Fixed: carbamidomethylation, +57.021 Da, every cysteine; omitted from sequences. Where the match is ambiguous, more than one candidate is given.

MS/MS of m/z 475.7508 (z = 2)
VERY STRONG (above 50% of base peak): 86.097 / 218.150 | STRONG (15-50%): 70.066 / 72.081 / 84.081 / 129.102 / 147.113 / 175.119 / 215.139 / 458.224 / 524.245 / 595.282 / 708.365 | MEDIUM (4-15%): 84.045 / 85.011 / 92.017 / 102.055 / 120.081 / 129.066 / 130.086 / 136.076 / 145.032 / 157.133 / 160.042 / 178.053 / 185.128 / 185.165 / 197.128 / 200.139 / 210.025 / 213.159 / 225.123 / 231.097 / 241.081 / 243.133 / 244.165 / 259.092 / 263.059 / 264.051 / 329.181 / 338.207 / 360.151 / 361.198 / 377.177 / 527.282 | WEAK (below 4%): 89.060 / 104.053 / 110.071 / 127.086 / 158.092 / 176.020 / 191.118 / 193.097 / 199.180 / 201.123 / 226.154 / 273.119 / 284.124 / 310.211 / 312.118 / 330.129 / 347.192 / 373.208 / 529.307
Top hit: EIIAFSDR, 99%
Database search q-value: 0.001
Protein match: Peroxiredoxin-1 (PRDX1, Q06830)
Location: 55-62
Protein's organism: Homo sapiens
Peptide ends: one end was not made by the enzyme
Residues the ladder does not order: E1-I2, S6-D7
Annotated peaks: immonium E-H2O at 84.045 | immonium L/I at 86.097 | a1+ at 102.055 | immonium F at 120.081 | internal-IA-CO at 157.133 | y1-NH3+ at 158.092 | y1+ at 175.119 | internal-IA at 185.128 | a2+ at 215.139 | b2-H2O+ at 225.123 | b2+ at 243.133 | y2-NH3+ at 273.119 | b3-H2O+ at 338.207 | y3-NH3+ at 360.151 | y3+ at 377.177 | y4+ at 524.245 | y5+ at 595.282 | y6+ at 708.365

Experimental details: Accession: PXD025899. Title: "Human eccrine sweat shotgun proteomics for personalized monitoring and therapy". The sample was prepared from Homo sapiens. Recorded for this sample: material: eccrine sweat; clinical group: healthy. For digestion, trypsin was used. For these measurements the instrument was Q Exactive Plus. Multiply charged fragments may be listed at their singly charged m/z, since the data were charge-deconvoluted.